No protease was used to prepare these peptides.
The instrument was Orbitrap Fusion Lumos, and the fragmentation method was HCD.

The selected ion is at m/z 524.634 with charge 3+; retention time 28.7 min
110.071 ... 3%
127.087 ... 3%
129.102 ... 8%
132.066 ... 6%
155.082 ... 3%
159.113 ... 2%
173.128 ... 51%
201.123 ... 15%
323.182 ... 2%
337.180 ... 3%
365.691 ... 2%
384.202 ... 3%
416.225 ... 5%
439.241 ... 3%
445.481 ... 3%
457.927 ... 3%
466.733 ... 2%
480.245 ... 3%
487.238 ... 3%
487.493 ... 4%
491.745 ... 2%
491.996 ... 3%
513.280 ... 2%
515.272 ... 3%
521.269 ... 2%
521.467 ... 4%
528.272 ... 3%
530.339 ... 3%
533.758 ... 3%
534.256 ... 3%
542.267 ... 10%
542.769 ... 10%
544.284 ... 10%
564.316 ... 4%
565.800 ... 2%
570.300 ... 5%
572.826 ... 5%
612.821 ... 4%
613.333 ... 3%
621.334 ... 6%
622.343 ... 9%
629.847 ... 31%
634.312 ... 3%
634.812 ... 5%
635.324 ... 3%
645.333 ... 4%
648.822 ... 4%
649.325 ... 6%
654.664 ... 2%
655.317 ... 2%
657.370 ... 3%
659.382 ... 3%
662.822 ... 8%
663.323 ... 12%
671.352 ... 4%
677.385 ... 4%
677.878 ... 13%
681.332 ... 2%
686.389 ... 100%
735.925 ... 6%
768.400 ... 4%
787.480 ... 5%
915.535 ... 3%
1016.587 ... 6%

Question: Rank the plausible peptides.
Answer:
  TVINQTQKENLRK 99%

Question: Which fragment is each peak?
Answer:
ion	m/z
y4	530.339
y5	659.382
y6	787.480
y7	915.535
y8	1016.587
y9(2+)	572.826
y10(2+)	629.847
y11(2+)	686.389
y11(3+)	457.927
y12(2+)	735.925
b2	201.123
y1-H2O	129.102
y9-NH3(2+)	564.316
y10-NH3(2+)	621.334
y11-H2O(2+)	677.385
y11-NH3(2+)	677.878
a2	173.128
int ENLR	513.280